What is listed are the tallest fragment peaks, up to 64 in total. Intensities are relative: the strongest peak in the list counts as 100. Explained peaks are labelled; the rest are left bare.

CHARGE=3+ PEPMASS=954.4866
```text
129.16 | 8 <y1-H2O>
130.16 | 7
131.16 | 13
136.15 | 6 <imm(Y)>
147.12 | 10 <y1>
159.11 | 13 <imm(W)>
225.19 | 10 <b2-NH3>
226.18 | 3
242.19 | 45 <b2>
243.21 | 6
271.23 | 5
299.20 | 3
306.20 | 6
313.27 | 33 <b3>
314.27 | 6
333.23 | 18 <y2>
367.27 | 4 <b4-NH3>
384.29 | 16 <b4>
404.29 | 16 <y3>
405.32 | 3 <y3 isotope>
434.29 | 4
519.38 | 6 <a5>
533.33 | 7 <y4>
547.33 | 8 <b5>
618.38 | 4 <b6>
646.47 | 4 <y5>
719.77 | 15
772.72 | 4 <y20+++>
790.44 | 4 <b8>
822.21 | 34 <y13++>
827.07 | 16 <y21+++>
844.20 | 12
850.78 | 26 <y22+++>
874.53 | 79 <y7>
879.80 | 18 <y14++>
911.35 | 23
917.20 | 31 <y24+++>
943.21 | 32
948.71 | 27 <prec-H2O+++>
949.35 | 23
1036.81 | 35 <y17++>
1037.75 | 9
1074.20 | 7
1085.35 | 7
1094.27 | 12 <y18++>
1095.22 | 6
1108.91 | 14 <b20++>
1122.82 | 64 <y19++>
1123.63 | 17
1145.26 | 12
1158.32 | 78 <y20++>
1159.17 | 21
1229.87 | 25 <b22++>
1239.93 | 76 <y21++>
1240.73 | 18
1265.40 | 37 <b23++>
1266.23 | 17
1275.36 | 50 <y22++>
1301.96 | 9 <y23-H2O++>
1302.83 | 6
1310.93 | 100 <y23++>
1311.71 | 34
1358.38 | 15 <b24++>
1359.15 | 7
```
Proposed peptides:
#1 LQAAYAGDKADDIQKRENEVLEAWK [99%]
Molecular formula: C125H197N35O42 | Theoretical neutral mass: 2860.4355 Da | Source protein: Spectrin beta chain, non-erythrocytic 1 (Sptbn1, Q62261) | Position in protein: 1870-1894 | Measured neutral mass: 2860.438 Da

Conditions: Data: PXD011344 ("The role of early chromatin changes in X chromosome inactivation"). Species sampled: Mus musculus. Sample conditions: strain: TX1072 female embryonic stem cell line or derived clone; material: embryonic stem cell nuclear extract; extract: anti-FLAG immunoprecipitation, on-bead digest. The proteins had been digested by trypsin. For these measurements the instrument was Orbitrap Fusion and fragmentation was done by HCD. Low-resolution MS/MS; allow 0.5 m/z on fragment masses.